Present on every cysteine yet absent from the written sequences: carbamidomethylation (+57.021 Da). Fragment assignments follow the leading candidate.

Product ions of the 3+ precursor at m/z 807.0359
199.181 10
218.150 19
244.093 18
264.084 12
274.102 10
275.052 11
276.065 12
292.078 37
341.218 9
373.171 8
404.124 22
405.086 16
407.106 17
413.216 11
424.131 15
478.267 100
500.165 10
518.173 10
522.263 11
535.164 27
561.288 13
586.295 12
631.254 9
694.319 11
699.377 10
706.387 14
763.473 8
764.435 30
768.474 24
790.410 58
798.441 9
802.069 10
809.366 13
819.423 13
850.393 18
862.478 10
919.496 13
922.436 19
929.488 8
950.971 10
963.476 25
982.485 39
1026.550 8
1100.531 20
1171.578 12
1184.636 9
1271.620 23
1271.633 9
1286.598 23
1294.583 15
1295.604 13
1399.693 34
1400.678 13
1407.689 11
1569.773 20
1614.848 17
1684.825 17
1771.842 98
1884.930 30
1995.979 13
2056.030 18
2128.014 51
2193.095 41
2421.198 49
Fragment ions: 218.150 y2+ +AK, 478.267 y4+ +PY, 850.393 y7+ +EQD, 963.476 y8+ +L, 1100.531 y9+ +H, 1171.578 y10+ +A, 586.295 y10++, 1286.598 y11+ +D, 1399.693 y12+ +L, 1569.773 y14+ +AV, 1684.825 y15+ +D, 1771.842 y16+ +S, 1884.930 y17+ +I, 2128.014 y19+ +DQ, 292.078 b2+ +MC, 407.106 b3+ +D, 535.164 b4+ +Q, 1995.979 y18-NH3+, 264.084 a2+, 244.093 internal DQ, 274.102 internal SDA, 276.065 internal CD, 373.171 internal SDAV, 404.124 internal CDQ
Putative peptide: MCDQISDAVLDAHLEQDPYAK
Reliability: confident
Formula: C102H159N27O37S2 | Monoisotopic mass: 2418.0832 Da | Precursor mass error: +1.1 ppm | Intensity explained: 50% | Cleavages seen: 14 of 20 | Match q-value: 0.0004 | From protein: S-adenosylmethionine synthase (NEMVEDRAFT_v1g181936, A7RTZ9) | Neutral mass: 2418.086 Da

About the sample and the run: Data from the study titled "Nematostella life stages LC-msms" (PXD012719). Organism: Nematostella vectensis. Proteins were subjected to digestion with trypsin. The mass spectrometer was Q Exactive. Processing: isotope clusters collapsed and converted to charge 1; other peaks left as measured.